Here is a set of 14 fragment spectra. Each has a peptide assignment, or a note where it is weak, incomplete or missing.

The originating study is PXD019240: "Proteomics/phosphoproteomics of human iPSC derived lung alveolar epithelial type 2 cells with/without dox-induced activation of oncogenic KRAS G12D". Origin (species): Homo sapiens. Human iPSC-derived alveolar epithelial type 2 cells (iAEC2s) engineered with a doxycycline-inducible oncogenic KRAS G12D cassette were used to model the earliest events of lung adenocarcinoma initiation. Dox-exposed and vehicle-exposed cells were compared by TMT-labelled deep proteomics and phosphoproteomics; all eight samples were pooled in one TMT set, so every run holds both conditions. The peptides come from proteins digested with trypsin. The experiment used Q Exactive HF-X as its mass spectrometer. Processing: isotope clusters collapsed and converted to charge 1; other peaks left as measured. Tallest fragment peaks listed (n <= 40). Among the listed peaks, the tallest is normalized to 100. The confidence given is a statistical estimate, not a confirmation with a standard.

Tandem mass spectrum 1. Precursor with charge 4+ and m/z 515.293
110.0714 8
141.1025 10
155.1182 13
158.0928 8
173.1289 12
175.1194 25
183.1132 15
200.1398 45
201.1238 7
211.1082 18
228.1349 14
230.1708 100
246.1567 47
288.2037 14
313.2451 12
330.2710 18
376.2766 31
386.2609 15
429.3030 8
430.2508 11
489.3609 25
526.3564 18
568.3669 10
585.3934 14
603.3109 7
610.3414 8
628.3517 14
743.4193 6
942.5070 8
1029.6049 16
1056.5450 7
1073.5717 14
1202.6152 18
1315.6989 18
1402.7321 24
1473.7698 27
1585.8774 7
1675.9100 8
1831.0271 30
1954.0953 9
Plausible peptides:
#1 NLK(+229.16)ASLENSLREVEAR (0.99)
Marked peaks: {"y1": 175.1194, "y2": 246.1567, "y5": 603.3109, "y9": 1073.5717, "y10": 1202.6152, "y11": 1315.6989, "y12": 1402.7321, "y13": 1473.7698, "y14": 1831.0271, "b2": 228.1349, "b3": 585.3934, "y1-NH3": 158.0928, "y9-NH3": 1056.5450, "b2-NH3": 211.1082, "b3-NH3": 568.3669, "a2": 200.1398, "internal SL-CO": 173.1289, "internal SL-H2O": 183.1132, "internal SL": 201.1238, "internal K(+229.16)A": 429.3030, "whole tag": 230.1708}

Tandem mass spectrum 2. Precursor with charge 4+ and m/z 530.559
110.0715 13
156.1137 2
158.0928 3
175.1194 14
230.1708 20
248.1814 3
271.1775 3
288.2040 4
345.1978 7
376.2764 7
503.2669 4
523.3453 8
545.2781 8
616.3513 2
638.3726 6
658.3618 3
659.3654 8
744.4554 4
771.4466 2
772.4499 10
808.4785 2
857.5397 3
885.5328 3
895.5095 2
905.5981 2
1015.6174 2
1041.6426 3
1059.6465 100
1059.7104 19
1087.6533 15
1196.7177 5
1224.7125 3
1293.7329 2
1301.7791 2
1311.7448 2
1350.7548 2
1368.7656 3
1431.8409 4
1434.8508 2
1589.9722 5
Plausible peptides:
#1 (+229.16)-N(+0.98)GTLNK(+229.16)HSGIDFK(+229.16) (0.99)
Marked peaks: {"y1": 376.2764, "y2": 523.3453, "y3": 638.3726, "y5": 808.4785, "y6": 895.5095, "b1": 345.1978, "b3": 503.2669, "b4": 616.3513, "b6": 1087.6533, "b7": 1224.7125, "b8": 1311.7448, "b9": 1368.7656, "b8-H2O": 1293.7329, "b9-H2O": 1350.7548, "a7": 1196.7177, "immonium H": 110.0715, "whole tag": 230.1708}

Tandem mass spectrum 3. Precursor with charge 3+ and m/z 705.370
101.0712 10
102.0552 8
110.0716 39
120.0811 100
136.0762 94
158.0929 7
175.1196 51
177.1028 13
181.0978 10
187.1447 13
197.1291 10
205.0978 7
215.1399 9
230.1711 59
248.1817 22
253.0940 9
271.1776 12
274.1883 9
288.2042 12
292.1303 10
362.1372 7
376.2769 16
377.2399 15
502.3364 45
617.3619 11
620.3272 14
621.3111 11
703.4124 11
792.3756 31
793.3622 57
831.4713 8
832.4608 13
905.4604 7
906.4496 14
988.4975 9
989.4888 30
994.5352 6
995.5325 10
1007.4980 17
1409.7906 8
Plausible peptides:
#1 (+229.16)-FQ(+0.98)DGDLTLYQSNTILR (0.60)
#2 (+229.16)-FQDGDLTLYQSN(+0.98)TILR (0.25)
Marked peaks for the first candidate: {"y1": 175.1196, "y2": 288.2042, "y4": 502.3364, "y6": 703.4124, "y7": 831.4713, "y8": 994.5352, "b1": 377.2399, "b3": 621.3111, "b5": 793.3622, "b6": 906.4496, "b7": 1007.4980, "y1-NH3": 158.0929, "y2-NH3": 271.1776, "b7-H2O": 989.4888, "internal LT-CO": 187.1447, "internal LT-H2O": 197.1291, "internal LT": 215.1399, "internal YQ": 292.1303, "immonium Q": 101.0712, "immonium F": 120.0811, "immonium Y": 136.0762, "whole tag": 230.1711}

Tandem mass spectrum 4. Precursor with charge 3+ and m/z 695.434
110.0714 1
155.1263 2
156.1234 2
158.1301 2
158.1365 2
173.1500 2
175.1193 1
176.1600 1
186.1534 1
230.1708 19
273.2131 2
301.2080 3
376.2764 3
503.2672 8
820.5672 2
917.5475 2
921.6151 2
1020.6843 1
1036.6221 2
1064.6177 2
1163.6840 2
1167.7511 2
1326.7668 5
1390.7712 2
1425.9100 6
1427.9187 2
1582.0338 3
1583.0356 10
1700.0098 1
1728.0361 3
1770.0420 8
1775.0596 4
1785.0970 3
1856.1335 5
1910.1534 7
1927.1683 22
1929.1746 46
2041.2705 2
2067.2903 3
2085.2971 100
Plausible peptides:
#1 (+229.16)-ASN(+0.98)GK(+229.16)FVTSK(+229.16)K(+229.16) (0.90)
Marked peaks: {"y1": 376.2764, "y3": 820.5672, "y4": 921.6151, "y5": 1020.6843, "y6": 1167.7511, "y8": 1582.0338, "b1": 301.2080, "b3": 503.2672, "b5": 917.5475, "b6": 1064.6177, "b7": 1163.6840, "a1": 273.2131, "a6": 1036.6221, "whole tag": 230.1708}

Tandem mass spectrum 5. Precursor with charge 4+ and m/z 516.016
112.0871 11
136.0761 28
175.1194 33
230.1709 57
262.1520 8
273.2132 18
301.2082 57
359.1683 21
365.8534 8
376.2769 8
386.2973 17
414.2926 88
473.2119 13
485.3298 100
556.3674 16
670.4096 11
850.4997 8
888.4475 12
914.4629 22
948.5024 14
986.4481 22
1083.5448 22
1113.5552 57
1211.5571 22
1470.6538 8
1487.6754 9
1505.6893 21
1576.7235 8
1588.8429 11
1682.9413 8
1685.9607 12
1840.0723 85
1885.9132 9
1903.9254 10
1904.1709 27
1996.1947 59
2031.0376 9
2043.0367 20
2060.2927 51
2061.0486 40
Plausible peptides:
#1 (+229.16)-ALAAGGYDVEK(+229.16)NNSR and a calcium ion in place of two protons (+37.947 Da), position not fixed by the fragments (0.90)
Marked peaks: {"y1": 175.1194, "y2": 262.1520, "y7": 1113.5552, "y11": 1505.6893, "y12": 1576.7235, "b1": 301.2082, "b2": 414.2926, "b3": 485.3298, "b4": 556.3674, "b6": 670.4096, "b8": 948.5024, "y3-NH3": 359.1683, "y4-NH3": 473.2119, "y8-NH3": 1211.5571, "y11-H2O": 1487.6754, "a1": 273.2132, "a2": 386.2973, "precursor": 2061.0486, "immonium R-NH3": 112.0871, "immonium Y": 136.0761, "whole tag": 230.1709}

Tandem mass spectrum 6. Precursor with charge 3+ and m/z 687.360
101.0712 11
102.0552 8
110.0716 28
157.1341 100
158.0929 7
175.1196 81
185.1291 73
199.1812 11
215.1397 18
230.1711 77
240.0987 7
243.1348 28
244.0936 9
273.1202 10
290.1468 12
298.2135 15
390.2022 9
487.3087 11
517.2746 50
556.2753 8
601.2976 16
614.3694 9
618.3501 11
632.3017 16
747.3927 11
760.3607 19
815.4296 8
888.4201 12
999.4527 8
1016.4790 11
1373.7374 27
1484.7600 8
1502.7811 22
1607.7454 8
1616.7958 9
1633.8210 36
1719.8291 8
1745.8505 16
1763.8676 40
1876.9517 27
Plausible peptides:
#1 ALIEMEK(+229.16)QQQDQVDR (0.99)
Marked peaks: {"y1": 175.1196, "y2": 290.1468, "y4": 517.2746, "y5": 632.3017, "y6": 760.3607, "y7": 888.4201, "y8": 1016.4790, "y9": 1373.7374, "y10": 1502.7811, "y11": 1633.8210, "b2": 185.1291, "b3": 298.2135, "y1-NH3": 158.0929, "y2-NH3": 273.1202, "y8-NH3": 999.4527, "y10-H2O": 1484.7600, "y11-NH3": 1616.7958, "y12-NH3": 1745.8505, "a2": 157.1341, "internal IE-CO": 215.1397, "internal IE": 243.1348, "internal QD": 244.0936, "internal EK(+229.16)": 487.3087, "internal MEK(+229.16)": 618.3501, "internal EMEK(+229.16)": 747.3927, "immonium Q": 101.0712, "immonium E": 102.0552, "whole tag": 230.1711}

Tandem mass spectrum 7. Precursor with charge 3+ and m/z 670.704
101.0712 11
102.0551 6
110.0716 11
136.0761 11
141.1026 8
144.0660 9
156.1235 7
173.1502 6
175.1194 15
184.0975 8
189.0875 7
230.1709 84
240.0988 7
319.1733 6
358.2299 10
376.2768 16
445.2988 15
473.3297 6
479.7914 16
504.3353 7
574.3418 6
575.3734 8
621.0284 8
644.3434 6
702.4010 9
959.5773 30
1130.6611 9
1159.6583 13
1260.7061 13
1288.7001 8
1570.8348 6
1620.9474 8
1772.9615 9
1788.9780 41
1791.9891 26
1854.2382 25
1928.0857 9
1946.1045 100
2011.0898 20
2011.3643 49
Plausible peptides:
#1 (+229.16)-QAK(+229.16)GDAEEM(+15.99)AQK(+229.16) isolated at M+1 (0.90)
Marked peaks: {"y1": 376.2768, "y2": 504.3353, "y3": 575.3734, "b1": 358.2299, "b5^2": 479.7914, "immonium Q": 101.0712, "immonium E": 102.0551, "whole tag": 230.1709}

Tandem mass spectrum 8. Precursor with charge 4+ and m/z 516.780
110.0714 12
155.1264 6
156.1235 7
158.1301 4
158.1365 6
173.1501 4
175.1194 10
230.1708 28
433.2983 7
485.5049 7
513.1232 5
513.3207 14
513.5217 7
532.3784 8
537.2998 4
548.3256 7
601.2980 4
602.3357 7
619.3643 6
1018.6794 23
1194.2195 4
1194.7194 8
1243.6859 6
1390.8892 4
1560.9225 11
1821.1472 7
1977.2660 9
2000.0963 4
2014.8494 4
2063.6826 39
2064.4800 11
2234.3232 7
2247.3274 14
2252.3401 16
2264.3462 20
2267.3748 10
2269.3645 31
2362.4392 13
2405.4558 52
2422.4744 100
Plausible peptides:
#1 (+229.16)-DM(+15.99)HSAYK(+229.16)HADGK(+229.16) isolated at M+1 (0.55)
Marked peaks: {"y2": 433.2983, "y3": 548.3256, "y4": 619.3643, "y4-NH3": 602.3357, "b7-CH4SO": 1243.6859, "a3": 601.2980, "immonium H": 110.0714, "whole tag": 230.1708}

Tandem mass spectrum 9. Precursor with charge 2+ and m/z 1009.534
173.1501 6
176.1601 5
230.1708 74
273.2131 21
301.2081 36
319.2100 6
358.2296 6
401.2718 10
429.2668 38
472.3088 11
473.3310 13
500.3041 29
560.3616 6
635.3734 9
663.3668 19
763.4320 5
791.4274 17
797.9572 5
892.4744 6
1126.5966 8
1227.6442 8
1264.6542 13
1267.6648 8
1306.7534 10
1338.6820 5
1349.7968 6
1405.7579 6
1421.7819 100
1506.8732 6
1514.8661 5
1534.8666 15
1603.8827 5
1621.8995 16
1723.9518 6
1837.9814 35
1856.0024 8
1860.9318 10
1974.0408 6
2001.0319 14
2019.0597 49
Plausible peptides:
#1 (+229.16)-AQAYQTGK(+229.16)DISTNY (0.99)
Marked peaks: {"y8": 1126.5966, "y9": 1227.6442, "b1": 301.2081, "b2": 429.2668, "b3": 500.3041, "b4": 663.3668, "b5": 791.4274, "b6": 892.4744, "b8": 1306.7534, "b9": 1421.7819, "b10": 1534.8666, "b11": 1621.8995, "y10-NH3": 1338.6820, "b11-H2O": 1603.8827, "a1": 273.2131, "a2": 401.2718, "a3": 472.3088, "a4": 635.3734, "a5": 763.4320, "a10": 1506.8732, "whole tag": 230.1708}

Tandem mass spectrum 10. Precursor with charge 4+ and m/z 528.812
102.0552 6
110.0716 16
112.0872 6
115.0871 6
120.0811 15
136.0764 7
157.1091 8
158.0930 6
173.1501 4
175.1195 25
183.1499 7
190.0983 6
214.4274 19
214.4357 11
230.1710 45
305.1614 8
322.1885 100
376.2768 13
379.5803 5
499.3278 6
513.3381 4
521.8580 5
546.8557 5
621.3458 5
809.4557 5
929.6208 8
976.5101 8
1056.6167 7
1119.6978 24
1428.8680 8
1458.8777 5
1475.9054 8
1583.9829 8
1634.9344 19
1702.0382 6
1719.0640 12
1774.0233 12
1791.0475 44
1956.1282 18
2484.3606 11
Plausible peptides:
#1 RPIK(+229.16)GAAGRPLELSDFR (0.85)
Marked peaks: {"y1": 175.1195, "y2": 322.1885, "y8": 976.5101, "y16": 1956.1282, "b9^3": 379.5803, "b12": 1475.9054, "b15": 1791.0475, "y1-H2O": 157.1091, "y1-NH3": 158.0930, "y2-NH3": 305.1614, "b9-NH3": 1119.6978, "b12-NH3": 1458.8777, "b15-NH3": 1774.0233, "precursor^2": 1056.6167, "immonium E": 102.0552, "immonium R-NH3": 112.0872, "immonium F": 120.0811, "whole tag": 230.1710}

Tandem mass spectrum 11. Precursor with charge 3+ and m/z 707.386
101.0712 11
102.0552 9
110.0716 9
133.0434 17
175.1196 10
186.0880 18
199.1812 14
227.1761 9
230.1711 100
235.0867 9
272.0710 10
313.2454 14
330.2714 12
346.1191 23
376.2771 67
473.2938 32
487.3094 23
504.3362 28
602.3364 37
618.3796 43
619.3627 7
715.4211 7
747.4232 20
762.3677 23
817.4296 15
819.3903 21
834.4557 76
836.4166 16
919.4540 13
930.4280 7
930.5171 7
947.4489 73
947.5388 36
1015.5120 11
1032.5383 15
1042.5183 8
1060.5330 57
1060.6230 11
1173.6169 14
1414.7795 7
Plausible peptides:
#1 DK(+229.16)EC(+57.02)GQLLISENQK(+229.16) (0.99)
Marked peaks: {"y1": 376.2771, "y2": 504.3362, "y3": 618.3796, "y4": 747.4232, "y5": 834.4557, "y6": 947.5388, "y7": 1060.6230, "b2": 473.2938, "b3": 602.3364, "b4": 762.3677, "b5": 819.3903, "b6": 947.4489, "b7": 1060.5330, "b8": 1173.6169, "y2-NH3": 487.3094, "y5-NH3": 817.4296, "y6-NH3": 930.5171, "b6-NH3": 930.4280, "b7-H2O": 1042.5183, "a6": 919.4540, "a7": 1032.5383, "internal GQ": 186.0880, "internal LL-CO": 199.1812, "internal LL": 227.1761, "internal C(+57.02)GQ": 346.1191, "immonium Q": 101.0712, "immonium E": 102.0552, "immonium C(cam)": 133.0434, "whole tag": 230.1711}

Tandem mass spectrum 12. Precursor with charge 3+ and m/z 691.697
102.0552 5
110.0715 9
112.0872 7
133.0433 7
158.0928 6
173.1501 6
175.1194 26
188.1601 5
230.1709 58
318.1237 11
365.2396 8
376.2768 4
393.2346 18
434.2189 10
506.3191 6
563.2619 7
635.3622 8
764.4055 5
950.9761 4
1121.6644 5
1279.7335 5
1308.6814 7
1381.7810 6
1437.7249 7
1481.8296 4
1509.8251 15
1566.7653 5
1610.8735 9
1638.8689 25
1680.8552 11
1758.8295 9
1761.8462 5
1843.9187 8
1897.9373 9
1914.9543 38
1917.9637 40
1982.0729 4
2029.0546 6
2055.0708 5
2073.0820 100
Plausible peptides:
#1 (+229.16)-YLEEK(+229.16)GTTEEVC(+57.02)R isolated at M+1 (0.99)
Marked peaks: {"y1": 175.1194, "y3": 434.2189, "y4": 563.2619, "y9": 1308.6814, "y10": 1437.7249, "y11": 1566.7653, "b1": 393.2346, "b2": 506.3191, "b3": 635.3622, "b4": 764.4055, "b5": 1121.6644, "b7": 1279.7335, "b9": 1509.8251, "b10": 1638.8689, "y1-NH3": 158.0928, "y2-NH3": 318.1237, "a1": 365.2396, "a9": 1481.8296, "a10": 1610.8735, "immonium E": 102.0552, "immonium R-NH3": 112.0872, "immonium C(cam)": 133.0433, "whole tag": 230.1709}

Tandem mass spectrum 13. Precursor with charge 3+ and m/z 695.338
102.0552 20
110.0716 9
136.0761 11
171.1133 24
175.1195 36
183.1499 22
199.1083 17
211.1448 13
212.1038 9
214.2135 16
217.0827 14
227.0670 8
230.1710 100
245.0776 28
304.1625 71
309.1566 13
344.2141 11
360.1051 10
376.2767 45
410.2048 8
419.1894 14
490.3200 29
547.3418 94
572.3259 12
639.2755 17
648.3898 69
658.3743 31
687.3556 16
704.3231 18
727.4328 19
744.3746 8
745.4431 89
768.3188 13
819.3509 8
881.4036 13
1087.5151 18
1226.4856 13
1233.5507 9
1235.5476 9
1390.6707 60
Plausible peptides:
#1 LPPNTNDEVDEDPTGNK(+229.16) (0.90)
Marked peaks: {"y1": 376.2767, "y2": 490.3200, "y3": 547.3418, "y4": 648.3898, "y5": 745.4431, "b2": 211.1448, "b8": 881.4036, "y5-H2O": 727.4328, "y8-NH3": 1087.5151, "a2": 183.1499, "internal PPN": 309.1566, "internal DED": 360.1051, "internal PPNT": 410.2048, "internal PPNTND": 639.2755, "immonium E": 102.0552, "whole tag": 230.1710}

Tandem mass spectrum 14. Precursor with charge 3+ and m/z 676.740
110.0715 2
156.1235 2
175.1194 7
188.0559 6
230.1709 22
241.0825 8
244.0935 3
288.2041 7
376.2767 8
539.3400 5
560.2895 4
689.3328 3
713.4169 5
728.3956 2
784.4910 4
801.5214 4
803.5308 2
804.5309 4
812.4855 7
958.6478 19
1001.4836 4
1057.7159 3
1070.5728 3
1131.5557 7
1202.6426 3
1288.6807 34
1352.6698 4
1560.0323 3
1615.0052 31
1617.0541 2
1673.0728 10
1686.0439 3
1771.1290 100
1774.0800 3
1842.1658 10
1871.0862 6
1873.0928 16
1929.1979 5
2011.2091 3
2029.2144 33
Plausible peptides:
#1 (+229.16)-SAPGGGSK(+100.02)VPQK(+229.16)K(+229.16) (0.35)
Marked peaks: {"y1": 376.2767, "y4": 958.6478, "y5": 1057.7159, "b9": 1070.5728, "y11-NH3^2": 812.4855, "whole tag": 230.1709}